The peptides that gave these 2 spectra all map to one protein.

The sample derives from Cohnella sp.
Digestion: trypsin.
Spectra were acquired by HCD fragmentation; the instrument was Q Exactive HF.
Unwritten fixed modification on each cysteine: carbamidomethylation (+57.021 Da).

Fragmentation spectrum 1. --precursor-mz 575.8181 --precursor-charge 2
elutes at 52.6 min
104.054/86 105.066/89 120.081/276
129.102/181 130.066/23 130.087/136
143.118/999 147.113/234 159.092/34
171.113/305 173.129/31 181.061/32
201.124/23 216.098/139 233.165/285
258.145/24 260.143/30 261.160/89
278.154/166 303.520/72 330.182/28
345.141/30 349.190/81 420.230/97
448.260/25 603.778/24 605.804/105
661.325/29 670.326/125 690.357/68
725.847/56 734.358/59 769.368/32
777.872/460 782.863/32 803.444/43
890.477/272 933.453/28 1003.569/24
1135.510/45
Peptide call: FLSINQMGLK
Certainty: 0.99
Marked peaks: y1 at 147.11; y4 at 448.26; y6 at 690.36; y7 at 803.44; y8 at 890.48; y9 at 1003.57; b2 at 261.16; y1-H2O at 129.10; y1-NH3 at 130.09; b3-H2O at 330.18; a2 at 233.17; Imm-M at 104.05; Imm-F at 120.08

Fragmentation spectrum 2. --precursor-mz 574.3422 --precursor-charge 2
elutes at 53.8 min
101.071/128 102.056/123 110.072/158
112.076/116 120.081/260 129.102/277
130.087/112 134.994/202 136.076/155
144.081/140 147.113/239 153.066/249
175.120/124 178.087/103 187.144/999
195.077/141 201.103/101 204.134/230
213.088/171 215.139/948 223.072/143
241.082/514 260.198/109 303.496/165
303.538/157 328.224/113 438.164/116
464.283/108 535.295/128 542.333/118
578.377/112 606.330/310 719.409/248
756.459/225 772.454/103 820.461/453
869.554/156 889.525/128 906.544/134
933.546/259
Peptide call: TLITLAAGLM(ox)K
Certainty: 0.99
Marked peaks: y1 at 147.11; y5 at 535.30; y6 at 606.33; y7 at 719.41; y8 at 820.46; y9 at 933.55; b2 at 215.14; b3 at 328.22; y1-H2O at 129.10; y1-NH3 at 130.09; y6-CH4SO at 542.33; y8-CH4SO at 756.46; a2 at 187.14

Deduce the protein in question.
PhoH family protein (KB449_16495, A0ABT6TIB2, Cohnella hashimotonis).

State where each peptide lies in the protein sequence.
FLSINQMGLK (181-190), TLITLAAGLMK (268-278).

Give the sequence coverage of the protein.
Of the 444 residues in the protein, the peptides cover 21, or 5%.